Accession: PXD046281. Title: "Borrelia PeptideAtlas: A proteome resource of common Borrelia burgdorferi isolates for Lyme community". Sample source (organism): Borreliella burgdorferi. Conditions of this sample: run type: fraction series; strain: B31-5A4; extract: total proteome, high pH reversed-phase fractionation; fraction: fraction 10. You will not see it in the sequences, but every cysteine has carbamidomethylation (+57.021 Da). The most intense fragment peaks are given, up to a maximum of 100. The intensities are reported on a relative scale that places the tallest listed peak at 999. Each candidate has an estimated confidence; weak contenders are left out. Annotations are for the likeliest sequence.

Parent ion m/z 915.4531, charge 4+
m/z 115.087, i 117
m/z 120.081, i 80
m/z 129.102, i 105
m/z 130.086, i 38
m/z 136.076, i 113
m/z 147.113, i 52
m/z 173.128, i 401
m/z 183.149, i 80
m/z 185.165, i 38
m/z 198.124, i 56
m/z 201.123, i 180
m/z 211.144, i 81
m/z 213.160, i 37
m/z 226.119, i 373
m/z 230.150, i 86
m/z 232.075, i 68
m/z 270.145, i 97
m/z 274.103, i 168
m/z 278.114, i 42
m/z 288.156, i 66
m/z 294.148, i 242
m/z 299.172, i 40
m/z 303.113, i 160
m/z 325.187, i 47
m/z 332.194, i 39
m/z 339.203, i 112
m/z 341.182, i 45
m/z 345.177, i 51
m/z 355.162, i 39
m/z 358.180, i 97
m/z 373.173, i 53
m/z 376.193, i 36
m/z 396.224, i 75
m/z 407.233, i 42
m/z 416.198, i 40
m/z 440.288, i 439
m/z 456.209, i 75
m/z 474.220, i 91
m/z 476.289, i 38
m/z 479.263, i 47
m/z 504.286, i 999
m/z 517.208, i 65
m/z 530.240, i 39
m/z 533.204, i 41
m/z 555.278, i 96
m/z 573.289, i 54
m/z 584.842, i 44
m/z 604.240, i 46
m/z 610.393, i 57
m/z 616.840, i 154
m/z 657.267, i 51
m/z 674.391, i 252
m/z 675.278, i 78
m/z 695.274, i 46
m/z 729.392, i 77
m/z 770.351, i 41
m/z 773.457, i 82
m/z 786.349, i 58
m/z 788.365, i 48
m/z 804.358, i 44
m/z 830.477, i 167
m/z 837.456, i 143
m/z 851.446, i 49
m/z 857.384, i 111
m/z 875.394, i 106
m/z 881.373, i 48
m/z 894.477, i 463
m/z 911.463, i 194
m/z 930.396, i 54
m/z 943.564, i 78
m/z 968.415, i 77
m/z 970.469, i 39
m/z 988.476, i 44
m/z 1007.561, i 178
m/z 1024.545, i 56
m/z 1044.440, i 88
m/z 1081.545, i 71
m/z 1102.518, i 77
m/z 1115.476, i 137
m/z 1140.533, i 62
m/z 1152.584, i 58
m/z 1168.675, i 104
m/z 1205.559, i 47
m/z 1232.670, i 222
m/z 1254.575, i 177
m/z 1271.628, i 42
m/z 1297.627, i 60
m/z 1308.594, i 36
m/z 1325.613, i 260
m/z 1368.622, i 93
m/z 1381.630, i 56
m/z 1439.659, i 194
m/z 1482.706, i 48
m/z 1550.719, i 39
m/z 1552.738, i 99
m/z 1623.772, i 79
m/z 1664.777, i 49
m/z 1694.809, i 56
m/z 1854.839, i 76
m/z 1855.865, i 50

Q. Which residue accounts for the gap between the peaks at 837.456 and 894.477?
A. Taking the difference yields 57.021, in agreement with glycine (G), residue mass 57.021.

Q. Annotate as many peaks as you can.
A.
147.113 y1 +K
294.148 y2 +M[Oxidation]
407.233 y3 +I
504.286 y4 +P
674.391 y6 +GI
837.456 y7 +Y
894.477 y8 +G
1007.561 y9 +L
1232.670 y11 +PQ
616.840 y11 2+
201.123 b2 +SI
288.156 b3 +S
474.220 b5 +AD
573.289 b6 +V
804.358 b8 +CA
875.394 b9 +A
988.476 b10 +I
1102.518 b11 +N
129.102 y1-H2O
130.086 y1-NH3
230.150 y2-CH4SO
440.288 y4-CH4SO
610.393 y6-CH4SO
773.457 y7-CH4SO
830.477 y8-CH4SO
943.564 y9-CH4SO
1168.675 y11-CH4SO
584.842 y11-CH4SO 2+
270.145 b3-H2O
341.182 b4-H2O
456.209 b5-H2O
555.278 b6-H2O
786.349 b8-H2O
857.384 b9-H2O
970.469 b10-H2O
1205.559 b23-NH3 2+
173.128 a2
183.149 internal PL-CO
198.124 internal PQ-CO
211.144 internal PL
226.119 internal PQ
232.075 internal CA
274.103 internal SAD
278.114 internal GYG
299.172 internal AIN
303.113 internal CAA
325.187 internal INP
339.203 internal PQL
358.180 internal PIM[Oxidation]
373.173 internal SADV
396.224 internal AINP
416.198 internal CAAI
120.081 Imm-F
136.076 Imm-Y

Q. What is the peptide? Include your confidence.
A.
#1 SISADVCAAINPLFSSVHDEQNAPQLGYGIPIM[Oxidation]K: very strong, 99%

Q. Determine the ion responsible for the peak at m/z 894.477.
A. Assignment for m/z 894.477: y8, i.e. the last 8 residues (GYGIPIMK), charge 1+.

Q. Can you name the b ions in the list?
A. b2, b3, b5, b6, b8, b9, b10 and b11.

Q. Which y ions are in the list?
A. y1, y2, y3, y4, y6, y7, y8, y9 and y11.

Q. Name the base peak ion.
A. m/z 504.286 represents y4, namely the last 4 residues (PIMK), charge 1+.